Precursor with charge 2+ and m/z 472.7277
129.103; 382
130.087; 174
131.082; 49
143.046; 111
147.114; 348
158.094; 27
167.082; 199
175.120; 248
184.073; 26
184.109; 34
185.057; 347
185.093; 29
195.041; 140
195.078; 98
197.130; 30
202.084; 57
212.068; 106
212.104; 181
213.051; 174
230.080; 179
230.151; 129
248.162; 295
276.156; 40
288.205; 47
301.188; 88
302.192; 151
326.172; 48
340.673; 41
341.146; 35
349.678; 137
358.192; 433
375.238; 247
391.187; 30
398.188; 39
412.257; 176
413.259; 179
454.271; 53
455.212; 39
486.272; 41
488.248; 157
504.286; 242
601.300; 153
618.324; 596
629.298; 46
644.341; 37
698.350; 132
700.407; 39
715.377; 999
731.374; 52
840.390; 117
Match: DNPNESLR 99%
Mods: none | Chemical formula: C37H61N13O16 | Calculated monoisotopic mass: 943.4359 Da | Error: +5.2 ppm | Backbone bonds with an ion: 6 of 7 | Precursor neutral mass: 943.441 Da | Order taken from the database: D1-N2
Peak annotations:
129.103; 382 <none>
130.087; 174 <none>
131.082; 49 <none>
143.046; 111 <none>
147.114; 348 <none>
158.094; 27 <y1-NH3>
167.082; 199 <none>
175.120; 248 <y1>
184.073; 26 <none>
184.109; 34 <internal-NP-CO>
185.057; 347 <none>
185.093; 29 <none>
195.041; 140 <none>
195.078; 98 <none>
197.130; 30 <none>
202.084; 57 <a2>
212.068; 106 <b2-H2O>
212.104; 181 <internal-NP>
213.051; 174 <b2-NH3>
230.080; 179 <b2>
230.151; 129 <none>
248.162; 295 <none>
276.156; 40 <none>
288.205; 47 <y2>
301.188; 88 <none>
302.192; 151 <none>
326.172; 48 <none>
340.673; 41 <none>
341.146; 35 <internal-PNE>
349.678; 137 <y6-NH3²⁺>
358.192; 433 <y6²⁺>
375.238; 247 <y3>
391.187; 30 <none>
398.188; 39 <none>
412.257; 176 <none>
413.259; 179 <none>
454.271; 53 <none>
455.212; 39 <none>
486.272; 41 <y4-H2O>
488.248; 157 <none>
504.286; 242 <y4>
601.300; 153 <y5-NH3>
618.324; 596 <y5>
629.298; 46 <none>
644.341; 37 <none>
698.350; 132 <y6-NH3>
700.407; 39 <none>
715.377; 999 <y6>
731.374; 52 <none>
840.390; 117 <none>

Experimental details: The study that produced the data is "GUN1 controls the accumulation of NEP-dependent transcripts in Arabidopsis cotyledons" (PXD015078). This sample is of Arabidopsis thaliana origin. Sample conditions: strain: Col-0; genotype: wild type; material: seedlings (cotyledons); treatment: lincomycin; time: 6 days after sowing; extract: soluble protein fraction. The sample was digested using trypsin. Spectra were acquired on Q Exactive.